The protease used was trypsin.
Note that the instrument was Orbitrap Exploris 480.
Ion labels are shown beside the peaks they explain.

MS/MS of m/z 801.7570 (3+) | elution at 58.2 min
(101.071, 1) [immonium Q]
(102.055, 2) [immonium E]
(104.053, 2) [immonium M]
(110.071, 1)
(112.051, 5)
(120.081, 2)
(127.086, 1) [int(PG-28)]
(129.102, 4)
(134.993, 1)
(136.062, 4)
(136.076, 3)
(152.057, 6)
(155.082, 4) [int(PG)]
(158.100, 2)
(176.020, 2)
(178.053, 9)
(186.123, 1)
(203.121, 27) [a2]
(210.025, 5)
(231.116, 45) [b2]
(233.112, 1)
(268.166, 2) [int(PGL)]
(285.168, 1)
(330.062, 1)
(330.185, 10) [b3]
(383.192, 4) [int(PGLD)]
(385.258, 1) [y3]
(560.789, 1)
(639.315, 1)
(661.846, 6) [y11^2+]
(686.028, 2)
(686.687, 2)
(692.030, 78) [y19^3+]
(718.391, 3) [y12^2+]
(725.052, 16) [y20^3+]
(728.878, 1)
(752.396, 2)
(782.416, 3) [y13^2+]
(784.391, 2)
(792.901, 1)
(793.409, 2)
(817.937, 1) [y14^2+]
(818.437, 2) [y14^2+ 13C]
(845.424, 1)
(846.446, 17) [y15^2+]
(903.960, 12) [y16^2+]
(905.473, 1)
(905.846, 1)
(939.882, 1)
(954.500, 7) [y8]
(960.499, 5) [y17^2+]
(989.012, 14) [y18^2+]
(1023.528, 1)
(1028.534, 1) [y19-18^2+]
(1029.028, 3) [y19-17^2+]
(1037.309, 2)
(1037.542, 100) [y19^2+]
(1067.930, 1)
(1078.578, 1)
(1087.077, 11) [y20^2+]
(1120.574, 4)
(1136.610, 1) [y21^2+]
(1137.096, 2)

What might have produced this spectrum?
MVVPGLDGAQIPRDPSQQELPR [0.99]